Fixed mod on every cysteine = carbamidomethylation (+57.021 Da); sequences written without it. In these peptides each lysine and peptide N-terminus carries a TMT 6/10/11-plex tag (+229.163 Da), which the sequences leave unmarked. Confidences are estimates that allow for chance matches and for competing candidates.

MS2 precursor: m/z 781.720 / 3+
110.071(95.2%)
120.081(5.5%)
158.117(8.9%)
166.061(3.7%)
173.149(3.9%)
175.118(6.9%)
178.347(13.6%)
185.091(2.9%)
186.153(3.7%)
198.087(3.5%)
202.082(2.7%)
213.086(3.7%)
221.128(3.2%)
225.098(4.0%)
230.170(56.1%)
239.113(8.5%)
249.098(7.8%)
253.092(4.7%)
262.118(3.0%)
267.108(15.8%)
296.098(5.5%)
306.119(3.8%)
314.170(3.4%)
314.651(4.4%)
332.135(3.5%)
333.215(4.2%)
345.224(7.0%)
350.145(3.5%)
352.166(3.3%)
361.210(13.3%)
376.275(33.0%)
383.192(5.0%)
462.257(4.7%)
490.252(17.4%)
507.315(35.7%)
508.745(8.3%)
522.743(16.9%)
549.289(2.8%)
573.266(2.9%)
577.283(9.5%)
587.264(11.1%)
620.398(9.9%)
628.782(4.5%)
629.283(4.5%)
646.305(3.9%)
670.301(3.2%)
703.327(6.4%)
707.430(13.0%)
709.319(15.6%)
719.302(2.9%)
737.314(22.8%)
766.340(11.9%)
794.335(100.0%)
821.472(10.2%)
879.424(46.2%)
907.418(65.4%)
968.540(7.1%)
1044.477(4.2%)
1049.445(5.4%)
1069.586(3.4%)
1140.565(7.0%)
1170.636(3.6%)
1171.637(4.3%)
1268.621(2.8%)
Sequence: MESCGIHETTFNSIMK
Match confidence: very high
Mods: only the fixed ones
Elemental formula: C94[13C]8H165N23[15N]2O31S3
Theoretical neutral mass: 2342.1475 Da
Matched intensity: 83%
Cleavages seen: 15 of 15
Measured neutral mass: 2342.138 Da
Order not fixed by the main ion series: none
Fragment annotation:
* 110.071 = imm. H
* 120.081 = imm. F
* 202.082 = NS internal
* 230.170 = intact tag
* 239.113 = HE-CO internal
* 249.098 = HE-H2O internal
* 262.118 = FN internal
* 267.108 = HE internal
* 333.215 = a1
* 361.210 = b1
* 376.275 = y1
* 462.257 = a2
* 490.252 = b2
* 507.315 = y2
* 522.743 = b7^2+
* 549.289 = a3
* 577.283 = b3
* 587.264 = b8^2+
* 620.398 = y3
* 628.782 = b9-H2O^2+
* 629.283 = b9-H2O^2+ M+1
* 707.430 = y4
* 709.319 = a4
* 719.302 = b4-H2O
* 737.314 = b4
* 766.340 = a5
* 794.335 = b5
* 821.472 = y5
* 879.424 = a6
* 907.418 = b6
* 968.540 = y6
* 1044.477 = b7
* 1069.586 = y7
* 1170.636 = y8
* 1171.637 = y8 M+1

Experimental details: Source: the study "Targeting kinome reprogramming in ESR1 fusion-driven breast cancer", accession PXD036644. The study covers Homo sapiens and Mus musculus. The proteins underwent trypsin digestion. Instrument: LTQ Orbitrap, HCD.